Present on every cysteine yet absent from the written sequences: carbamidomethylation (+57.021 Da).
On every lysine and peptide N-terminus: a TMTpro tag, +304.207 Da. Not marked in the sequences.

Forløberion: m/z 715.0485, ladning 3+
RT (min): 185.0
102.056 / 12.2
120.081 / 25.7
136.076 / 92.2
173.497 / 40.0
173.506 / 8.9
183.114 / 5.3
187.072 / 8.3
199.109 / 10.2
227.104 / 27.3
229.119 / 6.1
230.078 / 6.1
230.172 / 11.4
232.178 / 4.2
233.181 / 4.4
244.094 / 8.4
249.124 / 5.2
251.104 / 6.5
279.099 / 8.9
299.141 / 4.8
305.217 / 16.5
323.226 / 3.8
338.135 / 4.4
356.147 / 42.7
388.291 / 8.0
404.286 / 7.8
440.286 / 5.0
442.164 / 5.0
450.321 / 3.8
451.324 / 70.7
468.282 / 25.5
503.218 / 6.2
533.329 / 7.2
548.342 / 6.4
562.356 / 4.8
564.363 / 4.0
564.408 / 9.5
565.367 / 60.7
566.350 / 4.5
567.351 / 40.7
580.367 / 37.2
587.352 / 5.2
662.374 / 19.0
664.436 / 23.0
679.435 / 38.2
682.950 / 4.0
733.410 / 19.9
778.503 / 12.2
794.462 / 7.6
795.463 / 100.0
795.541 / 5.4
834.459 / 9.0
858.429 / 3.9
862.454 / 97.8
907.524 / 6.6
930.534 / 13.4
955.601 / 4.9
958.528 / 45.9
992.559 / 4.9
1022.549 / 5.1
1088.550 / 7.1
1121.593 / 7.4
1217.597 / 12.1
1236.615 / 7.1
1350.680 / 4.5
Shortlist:
- YVIDYYDGGEVNK - 0.99
Mods: only the fixed ones | Chemical formula: C86[13C]14H149N17[15N]4O30 | Theoretical neutral mass: 2142.1130 Da | Error: +5.0 ppm | Share of listed intensity explained: 52% | Backbone bonds with an ion: 9 of 12 | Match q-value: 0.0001 | Organism: Mus musculus | Order taken from the database: I3-D4, G8-E10
Assignments:
ion	m/z
imm. E	102.06
imm. Y	136.08
int GE	187.07
int ID	229.12
int DGG	230.08
int GGE	244.09
int DY-CO	251.10
int DY	279.10
whole tag	305.22
a1	440.29
int DYY	442.16
y1	451.32
b1	468.28
y2-NH3	548.34
y2	565.37
b2	567.35
y3	664.44
b4	795.46
y6	907.52
a5	930.53
b5	958.53
y7	1022.55
b6	1121.59
b7	1236.62
Likely also present: VEEAEPEEFVVEK/3 at m/z 714.72, with b2 533.33, y2 580.37, b3 662.37, y3 679.44, b4 733.41, y4 778.50, b5 862.45, b7 1088.55, b8 1217.60

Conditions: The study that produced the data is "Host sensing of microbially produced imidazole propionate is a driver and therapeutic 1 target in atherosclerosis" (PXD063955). This sample is of Mus musculus origin. Protein digestion was performed with trypsin. Peptides were fragmented with HCD and the spectra were recorded on Orbitrap Fusion.